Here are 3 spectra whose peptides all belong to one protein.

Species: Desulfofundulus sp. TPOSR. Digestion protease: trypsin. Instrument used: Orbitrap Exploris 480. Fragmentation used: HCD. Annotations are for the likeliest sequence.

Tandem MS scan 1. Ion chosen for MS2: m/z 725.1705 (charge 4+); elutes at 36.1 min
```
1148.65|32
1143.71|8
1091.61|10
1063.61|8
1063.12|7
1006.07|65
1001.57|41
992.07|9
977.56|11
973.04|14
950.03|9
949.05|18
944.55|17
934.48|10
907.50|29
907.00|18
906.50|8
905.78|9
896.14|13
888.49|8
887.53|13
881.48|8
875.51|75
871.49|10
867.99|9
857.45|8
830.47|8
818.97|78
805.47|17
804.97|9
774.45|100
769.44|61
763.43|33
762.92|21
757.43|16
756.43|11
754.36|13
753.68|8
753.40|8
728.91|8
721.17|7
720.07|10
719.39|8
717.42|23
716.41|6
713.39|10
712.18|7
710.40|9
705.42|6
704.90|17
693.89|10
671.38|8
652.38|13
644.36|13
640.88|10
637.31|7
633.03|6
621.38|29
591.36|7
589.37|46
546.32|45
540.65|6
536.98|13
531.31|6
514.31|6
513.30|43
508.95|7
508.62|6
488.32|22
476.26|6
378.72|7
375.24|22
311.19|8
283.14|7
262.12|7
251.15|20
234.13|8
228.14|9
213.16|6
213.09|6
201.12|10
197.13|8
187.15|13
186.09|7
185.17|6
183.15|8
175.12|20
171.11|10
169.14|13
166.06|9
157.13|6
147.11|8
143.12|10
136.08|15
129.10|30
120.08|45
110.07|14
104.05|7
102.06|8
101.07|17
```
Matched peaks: y7 774.45; b15^2+ 818.97; b16^2+ 875.51; b19^2+ 1006.07; b14^2+ 769.44; y5 589.37; imm. F 120.08; b15^3+ 546.32; b14^3+ 513.30; y10 1001.57; y11 1148.65; y6 717.42; y4 488.32; y3 375.24; y1 175.12; b2 251.15; b17^2+ 949.05; imm. Q 101.07; y9 944.55; y7-NH3 757.43; imm. H 110.07; y8 887.53; b18^2+ 977.56; y7-H2O 756.43; internal GL-CO 143.12; b12^2+ 640.88; internal LS 201.12; internal GL 171.11; internal GGL 228.14; imm. E 102.06; b11 1143.71; internal GQ 186.09; internal FGG 262.12; y7-H2O^2+ 378.72; b17^3+ 633.03; internal LV-CO 185.17; internal LV 213.16
Leading candidate: IHSVRLPGLVAHQEVIFGGLGQTLSIR, probability 0.99

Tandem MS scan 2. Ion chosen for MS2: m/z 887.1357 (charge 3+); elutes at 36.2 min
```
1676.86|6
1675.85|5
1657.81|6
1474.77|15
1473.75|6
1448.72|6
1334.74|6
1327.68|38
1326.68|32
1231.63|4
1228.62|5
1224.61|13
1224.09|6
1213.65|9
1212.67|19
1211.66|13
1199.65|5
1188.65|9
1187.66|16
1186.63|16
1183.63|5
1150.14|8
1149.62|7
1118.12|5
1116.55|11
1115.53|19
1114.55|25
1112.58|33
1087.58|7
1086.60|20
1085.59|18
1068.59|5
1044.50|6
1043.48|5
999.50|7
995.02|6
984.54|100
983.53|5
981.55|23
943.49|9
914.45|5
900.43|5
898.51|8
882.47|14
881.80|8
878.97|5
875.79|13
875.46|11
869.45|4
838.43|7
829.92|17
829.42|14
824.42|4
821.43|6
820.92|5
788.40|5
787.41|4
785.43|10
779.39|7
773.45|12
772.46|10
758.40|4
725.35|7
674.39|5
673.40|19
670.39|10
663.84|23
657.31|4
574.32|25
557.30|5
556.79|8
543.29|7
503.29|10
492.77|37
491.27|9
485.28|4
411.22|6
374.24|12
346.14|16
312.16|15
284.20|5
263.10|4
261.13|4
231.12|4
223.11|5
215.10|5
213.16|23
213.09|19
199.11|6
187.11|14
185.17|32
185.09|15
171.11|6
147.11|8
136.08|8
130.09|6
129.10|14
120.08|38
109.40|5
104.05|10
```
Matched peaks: y9 984.54; imm. F 120.08; b12 M+1 1327.68; y9^2+ 492.77; b10 1112.58; b12 1326.68; a2 185.17; y5 574.32; b9 981.55; b2 213.16; b12^2+ 663.84; y10 M+1 1086.60; internal PD 213.09; y6 673.40; b11 M+1 1212.67; y10 1085.59; b15-NH3^2+ 829.92; y11 1186.63; internal PD-CO 185.09; internal PDV 312.16; y1-H2O 129.10; b8 882.47; b15-H2O^2+ 829.42; internal DV-CO 187.11; b11 1211.66; y3 374.24; imm. M 104.05; y7 772.46; b6 670.39; y4 503.29; b9^2+ 491.27; y1 147.11; b10^2+ 556.79; y10^2+ 543.29; b15^2+ 838.43; b14-NH3^2+ 779.39; y13 1448.72; b13 1473.75; b15-H2O 1657.81; b15 M+1 1676.86; internal VA 171.11; internal TP 199.11; y1-NH3 130.09; internal PDVV 411.22; y22^2+ 1224.09; internal DV 215.10; b15 1675.85; b3 284.20; y5-NH3 557.30; internal DF 263.10; internal VM 231.12; y4-H2O 485.28
Leading candidate: VLAETRPDVMVDFTTPDVVAENIK, probability 0.90

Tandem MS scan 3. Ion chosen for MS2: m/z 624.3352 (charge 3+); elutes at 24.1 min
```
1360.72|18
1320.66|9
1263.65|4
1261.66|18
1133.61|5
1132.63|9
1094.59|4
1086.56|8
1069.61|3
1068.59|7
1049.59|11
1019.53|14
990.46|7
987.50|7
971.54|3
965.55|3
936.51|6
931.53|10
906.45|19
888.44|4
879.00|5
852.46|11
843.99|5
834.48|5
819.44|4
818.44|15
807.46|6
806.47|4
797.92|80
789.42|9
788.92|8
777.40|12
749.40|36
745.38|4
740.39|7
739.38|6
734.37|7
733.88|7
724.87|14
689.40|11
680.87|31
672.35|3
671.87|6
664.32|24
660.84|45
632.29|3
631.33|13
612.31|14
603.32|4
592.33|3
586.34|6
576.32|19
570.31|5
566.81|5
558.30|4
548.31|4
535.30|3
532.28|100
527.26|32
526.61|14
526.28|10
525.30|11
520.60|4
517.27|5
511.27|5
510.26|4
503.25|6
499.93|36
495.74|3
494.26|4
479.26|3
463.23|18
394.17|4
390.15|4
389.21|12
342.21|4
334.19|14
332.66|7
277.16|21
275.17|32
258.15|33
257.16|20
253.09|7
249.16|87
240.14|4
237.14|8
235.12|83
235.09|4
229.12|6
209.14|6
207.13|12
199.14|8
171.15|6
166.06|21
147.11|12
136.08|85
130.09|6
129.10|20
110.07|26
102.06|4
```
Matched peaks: y13^3+ 532.28; a2 249.16; imm. Y 136.08; internal PH 235.12; y13^2+ 797.92; y12^3+ 499.93; y12^2+ 749.40; y2-NH3 258.15; y2 275.17; y4 527.26; y11^2+ 680.87; imm. H 110.07; y5 664.32; b2 277.16; y2-H2O 257.16; y1-H2O 129.10; internal PHVEI 576.32; y7 906.45; internal PHVE 463.23; y11 1360.72; y10 1261.66; internal PHV 334.19; y8 1019.53; y10^2+ 631.33; y6 777.40; y1 147.11; internal PH-CO 207.13; y6^2+ 389.21; internal PHVEII 689.40; b7 852.46; y9 1132.63; y13-H2O^2+ M+1 789.42; y13-H2O^2+ 788.92; internal HV 237.14; y5^2+ 332.66; internal HD 253.09; y12-H2O^2+ 740.39; internal VE 229.12; y1-NH3 130.09; internal HV-CO 209.14; b6 739.38; y11-H2O^2+ 671.87; y9^2+ 566.81; b4 511.27; y7-H2O 888.44; internal VEI 342.21; y9-NH3^2+ 558.30; imm. E 102.06; b9 1094.59; y11-NH3^2+ 672.35; internal HVEI 479.26; b5-H2O 592.33; b8 965.55
Leading candidate: YLPHVEIIELHHDQK, probability 0.99

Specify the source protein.
4-hydroxy-tetrahydrodipicolinate reductase (dapB, A0A1M6B6A5, Desulfofundulus thermosubterraneus).

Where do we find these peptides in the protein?
VLAETRPDVMVDFTTPDVVAENIK (50-73), YLPHVEIIELHHDQK (131-145), IHSVRLPGLVAHQEVIFGGLGQTLSIR (192-218).

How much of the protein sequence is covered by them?
The peptides cover 66 of the 254 residues, i.e. 26%.